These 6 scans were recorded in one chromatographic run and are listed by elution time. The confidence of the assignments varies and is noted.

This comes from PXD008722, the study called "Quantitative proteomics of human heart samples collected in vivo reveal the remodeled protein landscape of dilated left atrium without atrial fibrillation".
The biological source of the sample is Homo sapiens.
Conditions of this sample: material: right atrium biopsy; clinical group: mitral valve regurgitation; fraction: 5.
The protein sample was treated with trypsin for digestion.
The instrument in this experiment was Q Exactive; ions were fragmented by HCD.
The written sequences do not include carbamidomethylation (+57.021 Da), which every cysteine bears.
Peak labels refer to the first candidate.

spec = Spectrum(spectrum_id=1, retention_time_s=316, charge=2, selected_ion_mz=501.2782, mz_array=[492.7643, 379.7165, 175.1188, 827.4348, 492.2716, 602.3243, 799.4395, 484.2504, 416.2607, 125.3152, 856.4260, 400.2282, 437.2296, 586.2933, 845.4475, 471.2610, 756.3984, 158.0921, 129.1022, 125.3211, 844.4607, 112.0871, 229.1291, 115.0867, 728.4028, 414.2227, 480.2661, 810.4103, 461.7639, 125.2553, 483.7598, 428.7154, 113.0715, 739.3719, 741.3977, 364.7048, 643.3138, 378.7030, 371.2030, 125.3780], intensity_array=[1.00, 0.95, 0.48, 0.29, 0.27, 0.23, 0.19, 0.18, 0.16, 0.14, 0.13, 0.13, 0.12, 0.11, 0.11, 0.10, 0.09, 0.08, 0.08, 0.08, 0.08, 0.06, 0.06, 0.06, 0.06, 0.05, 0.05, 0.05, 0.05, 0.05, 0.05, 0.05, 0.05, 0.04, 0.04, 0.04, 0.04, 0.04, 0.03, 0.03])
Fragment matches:
y1+ +R: 175.1188
y4+ +GLA: 416.2607
y6+ +GE: 602.3243
y7++ +R: 379.7165
y8++ +D: 437.2296
b3+ +KDR: 400.2282
b4++ +G: 229.1291
b5+ +E: 586.2933
b6+ +G: 643.3138
b7+ +L: 756.3984
b7++: 378.7030
b8+ +A: 827.4348
b8++: 414.2227
y1-NH3+: 158.0921
y7-NH3+: 741.3977
y7-NH3++: 371.2030
y8-NH3+: 856.4260
y8-NH3++: 428.7154
b7-NH3+: 739.3719
b8-NH3+: 810.4103
a7+: 728.4028
a8+: 799.4395
precursor-H2O++: 492.2716
precursor-NH3++: 492.7643
R-NH3 immonium: 112.0871
Candidates: {"KDRGEGLAR": 0.99}

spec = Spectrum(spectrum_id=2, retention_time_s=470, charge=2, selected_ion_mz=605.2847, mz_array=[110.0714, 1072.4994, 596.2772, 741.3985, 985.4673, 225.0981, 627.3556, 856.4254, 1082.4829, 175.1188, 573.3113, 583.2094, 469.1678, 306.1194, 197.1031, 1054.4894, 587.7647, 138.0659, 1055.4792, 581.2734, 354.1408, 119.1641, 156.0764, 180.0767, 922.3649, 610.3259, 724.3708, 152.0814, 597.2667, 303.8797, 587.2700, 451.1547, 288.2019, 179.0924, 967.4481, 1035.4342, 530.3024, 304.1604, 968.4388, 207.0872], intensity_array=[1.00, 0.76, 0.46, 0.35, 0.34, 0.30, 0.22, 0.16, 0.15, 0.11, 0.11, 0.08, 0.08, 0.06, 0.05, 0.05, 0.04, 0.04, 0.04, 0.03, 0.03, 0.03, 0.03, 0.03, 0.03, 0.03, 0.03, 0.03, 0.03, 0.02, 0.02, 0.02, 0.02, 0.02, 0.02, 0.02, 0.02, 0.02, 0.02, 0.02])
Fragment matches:
y1+ +R: 175.1188
y2+ +I: 288.2019
y4+ +NQ: 530.3024
y5+ +P: 627.3556
y6+ +N: 741.3985
y7+ +D: 856.4254
y8+ +E: 985.4673
y9+ +S: 1072.4994
b2+ +HS: 225.0981
b3+ +E: 354.1408
b4+ +D: 469.1678
b5+ +N: 583.2094
b8+ +PNQ: 922.3649
y5-NH3+: 610.3259
y6-NH3+: 724.3708
y8-H2O+: 967.4481
y8-NH3+: 968.4388
y9-H2O+: 1054.4894
y9-NH3+: 1055.4792
b2-H2O+: 207.0872
b4-H2O+: 451.1547
a2+: 197.1031
precursor-H2O++: 596.2772
H immonium: 110.0714
Candidates: {"HSEDNPNQIR": 0.99}

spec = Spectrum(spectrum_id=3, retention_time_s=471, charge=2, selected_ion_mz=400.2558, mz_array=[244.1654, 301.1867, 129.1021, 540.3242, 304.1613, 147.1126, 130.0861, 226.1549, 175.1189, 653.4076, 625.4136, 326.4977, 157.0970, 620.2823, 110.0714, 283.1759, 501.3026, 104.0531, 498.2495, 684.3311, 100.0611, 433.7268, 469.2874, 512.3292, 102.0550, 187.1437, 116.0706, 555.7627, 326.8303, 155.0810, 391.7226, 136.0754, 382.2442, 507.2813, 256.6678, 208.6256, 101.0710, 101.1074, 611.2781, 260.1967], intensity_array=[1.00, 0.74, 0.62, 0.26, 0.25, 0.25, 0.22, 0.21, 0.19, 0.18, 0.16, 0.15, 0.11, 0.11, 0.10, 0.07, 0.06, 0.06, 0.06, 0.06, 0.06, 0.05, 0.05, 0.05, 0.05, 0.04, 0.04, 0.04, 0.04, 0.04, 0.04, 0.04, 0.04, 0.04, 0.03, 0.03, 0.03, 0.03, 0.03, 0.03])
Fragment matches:
y1+ +K: 147.1126
y2+ +L: 260.1967
b2+ +KP: 226.1549
y1-H2O+: 129.1021
y1-NH3+: 130.0861
a1+: 101.1074
Candidates: {"KPNSILK": 0.30}

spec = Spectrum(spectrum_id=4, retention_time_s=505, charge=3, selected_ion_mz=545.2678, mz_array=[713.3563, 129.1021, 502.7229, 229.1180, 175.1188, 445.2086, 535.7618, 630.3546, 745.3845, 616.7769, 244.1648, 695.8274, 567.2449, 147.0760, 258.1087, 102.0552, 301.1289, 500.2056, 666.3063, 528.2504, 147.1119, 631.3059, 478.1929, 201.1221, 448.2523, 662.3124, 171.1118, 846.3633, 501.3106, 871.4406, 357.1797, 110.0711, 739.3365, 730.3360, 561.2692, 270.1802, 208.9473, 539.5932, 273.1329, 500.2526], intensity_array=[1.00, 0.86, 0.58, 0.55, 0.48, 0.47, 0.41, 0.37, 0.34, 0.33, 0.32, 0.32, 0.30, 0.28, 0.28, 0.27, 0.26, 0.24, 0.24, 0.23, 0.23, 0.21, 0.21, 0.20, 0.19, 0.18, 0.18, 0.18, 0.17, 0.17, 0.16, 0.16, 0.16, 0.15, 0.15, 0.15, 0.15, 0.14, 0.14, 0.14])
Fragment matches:
y1+ +R: 175.1188
y4+ +VVQ: 501.3106
y5+ +E: 630.3546
y6+ +D: 745.3845
y11++: 631.3059
y12++ +E: 695.8274
b8++: 445.2086
b9++ +D: 502.7229
b10++ +E: 567.2449
b11++ +V: 616.7769
b12++ +V: 666.3063
b13++ +Q: 730.3360
b5-NH3+: 500.2056
precursor-NH3+++: 539.5932
E immonium: 102.0552
Candidates: {"SREGSRTDDEVVQR": 0.99}

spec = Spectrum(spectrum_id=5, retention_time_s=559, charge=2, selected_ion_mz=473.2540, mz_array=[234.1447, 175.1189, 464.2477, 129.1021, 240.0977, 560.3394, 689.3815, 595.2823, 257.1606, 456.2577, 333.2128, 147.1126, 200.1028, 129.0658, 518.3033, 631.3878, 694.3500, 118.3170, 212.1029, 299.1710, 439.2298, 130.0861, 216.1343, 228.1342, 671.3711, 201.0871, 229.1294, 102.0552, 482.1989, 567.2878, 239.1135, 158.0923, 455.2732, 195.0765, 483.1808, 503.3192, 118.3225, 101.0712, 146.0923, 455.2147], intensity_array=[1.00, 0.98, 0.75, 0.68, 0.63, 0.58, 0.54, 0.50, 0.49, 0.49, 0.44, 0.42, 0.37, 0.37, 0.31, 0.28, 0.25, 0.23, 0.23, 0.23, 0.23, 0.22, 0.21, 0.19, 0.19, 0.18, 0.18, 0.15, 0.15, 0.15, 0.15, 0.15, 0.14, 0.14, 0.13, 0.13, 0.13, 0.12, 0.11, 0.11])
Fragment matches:
y1+ +K: 147.1126
y2+ +S: 234.1447
y3+ +V: 333.2128
y5+ +GI: 503.3192
y6+ +G: 560.3394
y7+ +E: 689.3815
y1-H2O+: 129.1021
y1-NH3+: 130.0861
y2-H2O+: 216.1343
y7-H2O+: 671.3711
b2-H2O+: 239.1135
b2-NH3+: 240.0977
b5-H2O+: 482.1989
b5-NH3+: 483.1808
b6-H2O+: 595.2823
b7-H2O+: 694.3500
a1+: 101.0712
a2+: 229.1294
precursor-H2O++: 464.2477
internal GGI: 228.1342
E immonium: 102.0552
Candidates: {"QQEGGIVSK": 0.99}

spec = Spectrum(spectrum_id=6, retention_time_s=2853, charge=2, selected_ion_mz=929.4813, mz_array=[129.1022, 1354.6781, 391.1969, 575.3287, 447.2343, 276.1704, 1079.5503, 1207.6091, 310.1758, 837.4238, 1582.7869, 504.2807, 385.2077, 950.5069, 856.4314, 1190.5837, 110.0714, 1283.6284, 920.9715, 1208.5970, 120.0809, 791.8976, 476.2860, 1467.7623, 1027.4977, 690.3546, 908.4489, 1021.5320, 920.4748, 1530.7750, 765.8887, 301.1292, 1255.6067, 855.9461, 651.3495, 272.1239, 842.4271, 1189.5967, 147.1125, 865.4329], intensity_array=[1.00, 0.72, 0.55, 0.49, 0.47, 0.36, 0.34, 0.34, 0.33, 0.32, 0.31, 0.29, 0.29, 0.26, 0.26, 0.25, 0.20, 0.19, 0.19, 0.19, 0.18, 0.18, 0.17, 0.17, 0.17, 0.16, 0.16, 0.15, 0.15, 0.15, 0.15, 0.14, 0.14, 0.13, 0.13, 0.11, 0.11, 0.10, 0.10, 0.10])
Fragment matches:
y1+ +K: 147.1125
y2+ +Y: 310.1758
y3+ +H: 447.2343
y4+ +K: 575.3287
y5+ +D: 690.3546
y6+ +F: 837.4238
y7+ +I: 950.5069
y8+ +E: 1079.5503
y9+ +Q: 1207.6091
y10+ +F: 1354.6781
y11+ +I: 1467.7623
y12+ +D: 1582.7869
y12++: 791.8976
y13++ +K: 855.9461
b2+ +FK: 276.1704
b3+ +D: 391.1969
b4+ +I: 504.2807
b5+ +F: 651.3495
b7+ +QE: 908.4489
b8+ +I: 1021.5320
b10+ +FD: 1283.6284
b13++ +KHY: 856.4314
y1-H2O+: 129.1022
y9-H2O+: 1189.5967
y9-NH3+: 1190.5837
b12-H2O+: 1530.7750
b12-H2O++: 765.8887
a4+: 476.2860
precursor-H2O++: 920.4748
precursor-NH3++: 920.9715
internal HY: 301.1292
H immonium: 110.0714
F immonium: 120.0809
Candidates: {"FKDIFQEIFDKHYK": 0.99}